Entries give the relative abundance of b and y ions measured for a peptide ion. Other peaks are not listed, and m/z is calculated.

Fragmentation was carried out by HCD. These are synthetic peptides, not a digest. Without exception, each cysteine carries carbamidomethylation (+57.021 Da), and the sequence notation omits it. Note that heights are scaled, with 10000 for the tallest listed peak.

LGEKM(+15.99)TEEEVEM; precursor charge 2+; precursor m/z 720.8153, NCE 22
150.06 = 1078 "y1"
171.11 = 143 "b2"
279.10 = 3896 "y2"
300.16 = 282 "b3"
378.17 = 860 "y3"
428.25 = 162 "b4"
467.71 = 338 "b8++"
507.21 = 430 "y4"
532.23 = 6382 "b9++"
575.29 = 309 "b5"
581.77 = 5962 "b10++"
635.76 = 93 "y10++"
636.25 = 301 "y5"
646.29 = 10000 "b11++"
664.27 = 121 "y11++"
676.33 = 404 "b6"
765.30 = 125 "y6"
805.38 = 809 "b7"
866.34 = 52 "y7"
934.42 = 1047 "b8"
1013.38 = 48 "y8"
1063.46 = 3083 "b9"
1141.48 = 85 "y9"
1162.53 = 5479 "b10"
1291.57 = 656 "b11"
1327.54 = 65 "y11"

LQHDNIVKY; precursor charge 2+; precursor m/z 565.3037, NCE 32
182.08 = 9580 "y1"
242.15 = 2732 "b2"
310.18 = 10000 "y2"
379.21 = 1685 "b3"
444.73 = 2744 "y7++"
494.24 = 1415 "b4"
508.76 = 1199 "y8++"
608.28 = 5977 "b5"
636.37 = 1087 "y5"
721.36 = 9160 "b6"
751.40 = 2084 "y6"
820.43 = 5083 "b7"
888.46 = 6460 "y7"

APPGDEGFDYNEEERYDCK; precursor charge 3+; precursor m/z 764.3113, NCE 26
147.11 = 35 "y1"
169.10 = 2245 "b2"
266.15 = 119 "b3"
307.14 = 1067 "y2"
371.17 = 30 "y5++"
438.20 = 41 "b5"
500.21 = 49 "y7++"
567.24 = 45 "b6"
703.29 = 217 "y10++"
760.80 = 38 "y11++"
834.34 = 38 "y12++"
862.85 = 284 "y13++"
870.38 = 35 "y6"
886.36 = 38 "b9"
927.37 = 434 "y14++"
984.88 = 243 "y15++"
992.90 = 370 "b17++"
999.42 = 86 "y7"
1013.39 = 709 "y16++"
1061.92 = 10000 "y17++"
1110.44 = 68 "y18++"
1128.46 = 37 "y8"
1405.57 = 93 "y10"

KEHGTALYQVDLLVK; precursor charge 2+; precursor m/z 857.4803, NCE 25
147.11 = 732 "y1"
246.18 = 2089 "y2"
395.20 = 1013 "b3"
472.35 = 2849 "y4"
553.27 = 663 "b5"
587.38 = 516 "y5"
621.81 = 685 "b11++"
624.31 = 777 "b6"
678.35 = 2935 "b12++"
728.91 = 10000 "y13++"
734.89 = 5884 "b13++"
737.39 = 820 "b7"
784.43 = 8540 "b14++"
793.43 = 3411 "y14++"
1028.52 = 516 "b9"
1127.58 = 698 "b10"
1242.61 = 2080 "b11"
1319.76 = 1946 "y12"
1468.78 = 1005 "b13"

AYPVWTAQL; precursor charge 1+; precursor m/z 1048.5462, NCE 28
235.11 = 856 "b2"
260.16 = 1700 "y2"
331.20 = 1459 "y3"
332.16 = 3552 "b3"
431.23 = 4197 "b4"
432.25 = 1042 "y4"
617.31 = 5547 "b5"
618.32 = 5757 "y5"
717.39 = 127 "y6"
718.36 = 4954 "b6"
789.39 = 2954 "b7"
814.45 = 10000 "y7"
917.45 = 2251 "b8"
977.51 = 410 "y8"

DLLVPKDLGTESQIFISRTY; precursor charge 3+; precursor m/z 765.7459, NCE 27
182.08 = 1072 "y1"
229.12 = 2942 "b2"
283.13 = 1415 "y2"
342.20 = 7769 "b3"
393.71 = 361 "y6++"
439.23 = 1274 "y3"
441.27 = 4456 "b4"
450.25 = 366 "y7++"
514.28 = 130 "y8++"
526.26 = 3770 "y4"
526.80 = 115 "b10++"
557.80 = 118 "y9++"
591.32 = 550 "b11++"
634.84 = 518 "b12++"
639.35 = 3940 "y5"
698.87 = 1024 "b13++"
755.41 = 1594 "b14++"
786.41 = 10000 "y6"
828.95 = 486 "b15++"
885.49 = 141 "b16++"
894.53 = 228 "b8"
899.50 = 3425 "y7"
927.98 = 3372 "y16++"
951.55 = 178 "b9"
977.52 = 619 "y17++"
1007.05 = 1570 "b18++"
1027.56 = 570 "y8"
1034.06 = 518 "y18++"
1052.60 = 323 "b10"
1057.58 = 757 "b19++"
1114.59 = 490 "y9"
1181.64 = 425 "b11"
1268.67 = 254 "b12"
1396.73 = 374 "b13"

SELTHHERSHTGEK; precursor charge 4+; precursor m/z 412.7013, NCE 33
147.11 = 4463 "y1"
167.09 = 938 "y3++"
217.08 = 4690 "b2"
333.18 = 2096 "y3"
360.84 = 1757 "y9+++"
406.53 = 6714 "y10+++"
407.71 = 687 "y7++"
434.22 = 2673 "y4"
440.21 = 3252 "y11+++"
458.22 = 723 "b12+++"
472.23 = 2291 "y8++"
477.91 = 2145 "y12+++"
540.76 = 10000 "y9++"
609.29 = 5762 "y10++"
658.31 = 607 "b11++"
658.32 = 607 "y6"
659.82 = 3960 "y11++"
943.46 = 788 "y8"
1080.52 = 1088 "y9"

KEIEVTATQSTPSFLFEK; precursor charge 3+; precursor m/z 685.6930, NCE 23
147.11 = 283 "y1"
258.14 = 127 "b2"
276.16 = 253 "y2"
350.70 = 61 "b6++"
371.23 = 345 "b3"
386.22 = 220 "b7++"
423.22 = 494 "y3"
434.23 = 3484 "y7++"
436.74 = 1081 "b8++"
484.76 = 815 "y8++"
500.27 = 365 "b4"
500.77 = 512 "b9++"
528.27 = 211 "y9++"
544.29 = 994 "b10++"
592.30 = 504 "y10++"
594.81 = 292 "b11++"
599.34 = 1394 "b5"
642.83 = 372 "y11++"
643.34 = 110 "b12++"
683.38 = 468 "y5"
700.39 = 879 "b6"
728.87 = 204 "y13++"
770.41 = 298 "y6"
771.42 = 2231 "b7"
867.46 = 10000 "y7"
872.47 = 1193 "b8"
968.51 = 1715 "y8"
1000.53 = 908 "b9"
1055.54 = 3130 "y9"
1087.56 = 314 "b10"
1183.60 = 352 "y10"
1188.61 = 573 "b11"

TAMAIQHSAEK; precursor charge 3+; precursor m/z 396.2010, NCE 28
147.11 = 10000 "y1"
173.09 = 8965 "b2"
406.72 = 3801 "y7++"
434.22 = 2422 "y4"
442.24 = 4138 "y8++"
488.25 = 2303 "b5"
507.76 = 6592 "y9++"
543.27 = 3850 "y10++"
571.28 = 4956 "y5"
699.34 = 4133 "y6"
812.43 = 3291 "y7"
883.46 = 3162 "y8"

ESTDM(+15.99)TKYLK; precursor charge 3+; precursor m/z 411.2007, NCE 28
147.11 = 3040 "y1"
217.08 = 1042 "b2"
260.20 = 952 "y2"
276.18 = 137 "y4++"
318.13 = 54 "b3"
326.71 = 738 "y5++"
400.22 = 2725 "y6++"
423.26 = 1831 "y3"
457.74 = 10000 "y7++"
508.26 = 6152 "y8++"
551.36 = 564 "y4"
551.78 = 1656 "y9++"
652.40 = 1349 "y5"
799.44 = 652 "y6"
914.47 = 418 "y7"